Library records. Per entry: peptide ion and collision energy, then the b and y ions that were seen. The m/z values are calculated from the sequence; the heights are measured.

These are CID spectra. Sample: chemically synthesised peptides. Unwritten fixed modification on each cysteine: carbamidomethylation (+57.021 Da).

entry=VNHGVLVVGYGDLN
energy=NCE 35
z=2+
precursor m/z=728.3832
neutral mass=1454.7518
peak_mz	abundance	Annotation
246.145	0.05	y2
351.178	0.02	b3
360.214	0.01	b7++
361.172	0.02	y3
408.199	0.02	b4
418.193	0.12	y4
438.259	0.02	b9++
507.267	0.20	b5
519.790	0.03	b10++
548.301	0.03	b11++
581.257	0.16	y5
605.814	0.36	b12++
620.352	0.30	b6
621.828	0.20	y12++
638.278	0.92	y6
662.356	0.79	b13++
678.849	0.06	y13++
719.420	0.93	b7
737.346	0.35	y7
818.488	1.00	b8
836.415	0.23	y8
875.510	0.16	b9
949.499	0.13	y9
1038.573	0.43	b10
1048.567	0.01	y10
1095.595	0.06	b11
1105.589	0.02	y11
1210.621	0.20	b12
1242.648	0.02	y12
1323.706	0.06	b13

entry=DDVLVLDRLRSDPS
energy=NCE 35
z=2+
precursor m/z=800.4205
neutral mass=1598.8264
peak_mz	abundance	Annotation
330.130	0.01	b3
415.728	0.02	y7++
443.214	0.01	b4
542.282	0.02	b5
598.343	0.09	b10++
641.859	0.05	b11++
685.394	0.07	y12++
699.373	1.00	b12++
742.907	0.07	y13++
770.393	0.02	b7
830.448	0.02	y7

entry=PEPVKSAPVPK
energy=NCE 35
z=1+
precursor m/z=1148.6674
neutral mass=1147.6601
peak_mz	abundance	Annotation
423.224	0.08	b4
440.287	0.09	y4
511.324	0.08	y5
551.319	0.12	b5
598.356	0.23	y6
638.351	0.05	b6
709.388	0.53	b7
726.451	0.14	y7
806.441	0.03	b8
905.509	1.00	b9
922.572	1.00	y9
1002.562	0.06	b10
1051.615	0.02	y10

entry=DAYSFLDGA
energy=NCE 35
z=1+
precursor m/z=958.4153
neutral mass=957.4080
peak_mz	abundance	Annotation
350.135	0.02	b3
375.187	0.03	y4
437.167	0.04	b4
522.256	0.13	y5
584.235	0.24	b5
609.288	0.19	y6
697.319	0.89	b6
772.351	0.21	y7
812.346	1.00	b7
843.388	0.02	y8
869.368	0.62	b8

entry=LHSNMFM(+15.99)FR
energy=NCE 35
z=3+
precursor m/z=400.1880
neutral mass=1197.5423
peak_mz	abundance	Annotation
175.119	0.02	y1
235.115	0.05	y3++
251.150	0.01	b2
292.136	0.07	b5++
308.649	0.24	y4++
322.187	0.32	y2
365.671	0.31	b6++
374.169	0.09	y5++
431.191	0.10	y6++
439.188	0.12	b7++
452.225	0.12	b4
469.223	1.00	y3
474.707	0.01	y7++
583.266	0.38	b5
616.291	0.33	y4
730.334	0.03	b6

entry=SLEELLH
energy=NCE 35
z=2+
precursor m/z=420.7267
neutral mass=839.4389
peak_mz	abundance	Annotation
156.077	0.02	y1
201.123	0.35	b2
269.161	0.04	y2
320.669	0.04	y5++
330.166	0.06	b3
377.211	0.04	y6++
382.245	0.05	y3
459.209	0.02	b4
511.287	0.16	y4
572.293	0.03	b5
640.330	1.00	y5
685.377	0.01	b6